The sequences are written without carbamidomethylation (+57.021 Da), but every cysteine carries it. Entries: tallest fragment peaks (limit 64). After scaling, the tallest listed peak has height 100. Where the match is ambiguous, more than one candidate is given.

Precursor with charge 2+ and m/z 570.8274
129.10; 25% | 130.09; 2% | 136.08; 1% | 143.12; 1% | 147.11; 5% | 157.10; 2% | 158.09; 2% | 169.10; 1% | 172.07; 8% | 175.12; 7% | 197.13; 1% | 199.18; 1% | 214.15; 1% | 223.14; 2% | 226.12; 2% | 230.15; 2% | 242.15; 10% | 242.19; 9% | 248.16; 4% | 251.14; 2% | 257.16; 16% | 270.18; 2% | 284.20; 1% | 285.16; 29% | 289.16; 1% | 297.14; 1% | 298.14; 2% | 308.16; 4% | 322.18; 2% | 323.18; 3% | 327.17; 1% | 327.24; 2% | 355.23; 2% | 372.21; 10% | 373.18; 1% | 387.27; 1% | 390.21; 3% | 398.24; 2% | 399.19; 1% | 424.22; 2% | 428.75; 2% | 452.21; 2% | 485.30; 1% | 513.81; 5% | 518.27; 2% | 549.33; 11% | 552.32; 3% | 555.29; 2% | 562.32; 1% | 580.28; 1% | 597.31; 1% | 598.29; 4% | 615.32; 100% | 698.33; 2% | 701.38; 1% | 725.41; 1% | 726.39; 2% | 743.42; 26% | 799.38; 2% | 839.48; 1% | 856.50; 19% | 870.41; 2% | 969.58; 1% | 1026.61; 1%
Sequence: [+43.0058]-AGLLKPQTGGR 99%
Modifications: carbamylation on the N-terminus
Chemical formula: C48H85N17O15
Precursor error: -0.8 ppm
Bond coverage: 9 of 10
Protein match: Vacuolar protein sorting-associated protein 33A (VPS33A, Q96AX1)
What each peak is: 158.09: y1-17; 172.07: b2; 175.12: y1; 226.12: int(PQ); 242.19: int(LK); 257.16: a3; 284.20: int(GLL); 285.16: b3; 289.16: y3; 308.16: y6^2+; 327.17: int(PQT); 372.21: y7^2+; 373.18: y4-17; 390.21: y4; 398.24: b4; 428.75: y8^2+; 485.30: y9^2+; 513.81: y10^2+; 518.27: y5; 562.32: precursor-17^2+; 597.31: y6-18; 598.29: y6-17; 615.32: y6; 725.41: y7-18; 726.39: y7-17; 743.42: y7; 839.48: y8-17; 856.50: y8; 969.58: y9; 1026.61: y10

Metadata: Sample origin: Homo sapiens. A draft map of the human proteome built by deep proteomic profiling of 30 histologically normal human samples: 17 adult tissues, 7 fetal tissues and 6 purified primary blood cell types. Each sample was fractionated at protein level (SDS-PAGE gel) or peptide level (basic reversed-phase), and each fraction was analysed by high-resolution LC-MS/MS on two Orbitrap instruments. Sample details: clinical group: histologically normal; time: adult; material: CD4+ T cells; extract: basic reversed-phase peptide fractionation; method: basic reversed-phase fractionation, LTQ Orbitrap Elite; fraction: 05. Protein digestion was performed with trypsin. Precursors were fragmented using HCD.